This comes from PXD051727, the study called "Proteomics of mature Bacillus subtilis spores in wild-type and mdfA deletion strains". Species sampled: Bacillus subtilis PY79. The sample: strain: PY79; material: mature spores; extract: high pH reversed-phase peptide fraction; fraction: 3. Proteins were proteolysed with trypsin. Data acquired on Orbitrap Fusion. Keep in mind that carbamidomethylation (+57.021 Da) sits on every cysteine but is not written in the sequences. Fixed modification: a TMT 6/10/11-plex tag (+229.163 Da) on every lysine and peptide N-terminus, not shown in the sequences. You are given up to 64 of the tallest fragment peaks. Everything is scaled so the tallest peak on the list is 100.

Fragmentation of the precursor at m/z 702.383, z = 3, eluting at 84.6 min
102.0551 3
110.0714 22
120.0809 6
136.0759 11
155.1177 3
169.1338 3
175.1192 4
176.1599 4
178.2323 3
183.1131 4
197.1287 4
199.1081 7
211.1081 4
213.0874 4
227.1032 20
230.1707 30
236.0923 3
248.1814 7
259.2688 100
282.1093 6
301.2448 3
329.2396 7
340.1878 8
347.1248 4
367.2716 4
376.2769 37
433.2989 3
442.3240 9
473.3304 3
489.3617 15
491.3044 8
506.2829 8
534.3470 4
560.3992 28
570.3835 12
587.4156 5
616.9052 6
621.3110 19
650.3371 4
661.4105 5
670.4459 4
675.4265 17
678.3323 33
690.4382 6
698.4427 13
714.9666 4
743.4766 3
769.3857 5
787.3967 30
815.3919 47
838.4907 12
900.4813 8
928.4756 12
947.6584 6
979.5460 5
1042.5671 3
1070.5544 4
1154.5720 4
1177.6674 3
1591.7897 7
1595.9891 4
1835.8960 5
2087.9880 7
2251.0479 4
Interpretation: FEDGHLPEIYN(+0.98)AIK
Confidence in the match: confident
Bond coverage: 11 of 13
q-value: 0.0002
Taxon: Bacillus subtilis
Observed mass: 2104.127 Da
Order taken from the database: F1-E2, P7-E8
Assigned peaks: y(1)+ = 376.2769, y(2)+ = 489.3617, y(3)+ = 560.3992, y(4)+ = 675.4265, y(5)+ = 838.4907, y(8)+ = 1177.6674, b(2)+ = 506.2829, b(3)+ = 621.3110, b(4)+ = 678.3323, b(5)+ = 815.3919, b(6)+ = 928.4756, b(8)+ = 1154.5720, a(4)+ = 650.3371, a(5)+ = 787.3967, a(6)+ = 900.4813, PE-CO internal = 199.1081, PE internal = 227.1032, LPE internal = 340.1878, immonium E = 102.0551, immonium H = 110.0714, immonium F = 120.0809, immonium Y = 136.0759, intact tag = 230.1707